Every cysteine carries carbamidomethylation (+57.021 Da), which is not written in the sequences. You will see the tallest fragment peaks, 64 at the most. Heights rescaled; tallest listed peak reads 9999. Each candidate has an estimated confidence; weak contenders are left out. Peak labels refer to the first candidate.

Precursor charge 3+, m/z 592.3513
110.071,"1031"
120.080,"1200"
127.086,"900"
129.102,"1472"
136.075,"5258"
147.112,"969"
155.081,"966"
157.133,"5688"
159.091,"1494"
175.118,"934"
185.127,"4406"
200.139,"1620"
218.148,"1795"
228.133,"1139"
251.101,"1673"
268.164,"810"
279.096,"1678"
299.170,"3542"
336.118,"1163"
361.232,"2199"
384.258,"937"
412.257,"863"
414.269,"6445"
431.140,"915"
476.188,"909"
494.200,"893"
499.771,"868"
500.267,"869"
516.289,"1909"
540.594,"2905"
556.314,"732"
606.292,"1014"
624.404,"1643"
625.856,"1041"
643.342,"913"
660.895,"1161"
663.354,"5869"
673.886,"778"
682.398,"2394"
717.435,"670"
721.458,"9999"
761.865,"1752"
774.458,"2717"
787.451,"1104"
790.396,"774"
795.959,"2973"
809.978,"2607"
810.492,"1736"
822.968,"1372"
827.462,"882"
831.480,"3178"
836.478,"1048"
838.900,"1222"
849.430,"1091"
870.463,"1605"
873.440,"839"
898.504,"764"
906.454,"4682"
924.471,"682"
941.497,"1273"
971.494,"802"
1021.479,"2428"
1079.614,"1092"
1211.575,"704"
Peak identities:
* 721.458 = y7+
* 414.269 = y4+
* 157.133 = a2+
* 185.127 = b2+
* 299.170 = b3+
* 831.480 = y15++
* 795.959 = y14++
* 682.398 = y12++
* 361.232 = y7++
* 218.148 = y2+
* 624.404 = y6+
* 200.139 = y2-H2O+
* 129.102 = y1-H2O+
* 822.968 = y15-NH3++
* 228.133 = internal-NI
* 787.451 = y14-NH3++
* 1079.614 = y10+
* 836.478 = y8+
* 625.856 = y11++
* 147.112 = y1+
* 384.258 = a4+
* 412.257 = b4+
* 268.164 = internal-PVA
* 673.886 = y12-NH3++
Shortlist:
  IANILK[+43.0058]DKDPPIPVAK, probability 70%
  IANILKDK[+43.0058]DPPIPVAK, probability 20%
Too few site-determining ions to place the modification firmly.
Species: Homo sapiens | Measured neutral mass: 1774.032 Da

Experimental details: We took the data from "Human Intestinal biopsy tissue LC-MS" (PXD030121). The biological material was derived from Homo sapiens. Recorded for this sample: material: colon biopsy tissue; clinical group: severe ulcerative colitis; treatment: none (no infliximab history). Proteins were digested with trypsin. Fragmentation was carried out by HCD, with Orbitrap Exploris 480 as the instrument.